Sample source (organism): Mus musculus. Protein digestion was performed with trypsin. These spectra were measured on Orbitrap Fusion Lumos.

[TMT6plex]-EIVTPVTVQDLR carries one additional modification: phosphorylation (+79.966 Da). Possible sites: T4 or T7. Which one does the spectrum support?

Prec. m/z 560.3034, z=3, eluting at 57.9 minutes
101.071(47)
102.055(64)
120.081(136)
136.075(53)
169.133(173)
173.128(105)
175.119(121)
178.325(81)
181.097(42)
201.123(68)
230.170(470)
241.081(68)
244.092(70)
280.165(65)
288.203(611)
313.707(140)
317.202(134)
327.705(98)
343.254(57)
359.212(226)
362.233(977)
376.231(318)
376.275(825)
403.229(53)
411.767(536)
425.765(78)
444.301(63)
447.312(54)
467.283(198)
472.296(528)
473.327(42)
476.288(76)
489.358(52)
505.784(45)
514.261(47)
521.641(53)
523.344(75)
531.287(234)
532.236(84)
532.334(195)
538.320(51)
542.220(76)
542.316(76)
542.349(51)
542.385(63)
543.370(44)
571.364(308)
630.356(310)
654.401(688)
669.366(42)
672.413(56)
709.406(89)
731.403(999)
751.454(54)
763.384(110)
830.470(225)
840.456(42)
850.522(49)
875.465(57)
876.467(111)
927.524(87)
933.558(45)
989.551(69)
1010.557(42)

For y6 at 731.403, y7 at 830.470 and y8 at 927.524, T4 gives a match and placement on T7 gives none. Site assignment: T4 ([TMT6plex]-EIVT[Phospho]PVTVQDLR).

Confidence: firm
Matched peaks: 731.403: y6; 654.401: b4-H3PO4; 288.203: y2; 472.296: b2; 230.170: cleaved tag; 630.356: y5; 571.364: b3; 531.287: y4; 359.212: b1; 830.470: y7; 175.119: y1; 173.128: int. VT-CO; 927.524: y8; 244.092: int. QD; 201.123: int. VT; 102.055: E immonium; 444.301: a2; 751.454: b5-H3PO4; 403.229: y3; 850.522: b6-H3PO4; 101.071: Q immonium; 514.261: y4-NH3; 505.784: y9-H3PO4++; 543.370: a3; 1010.557: y9-H3PO4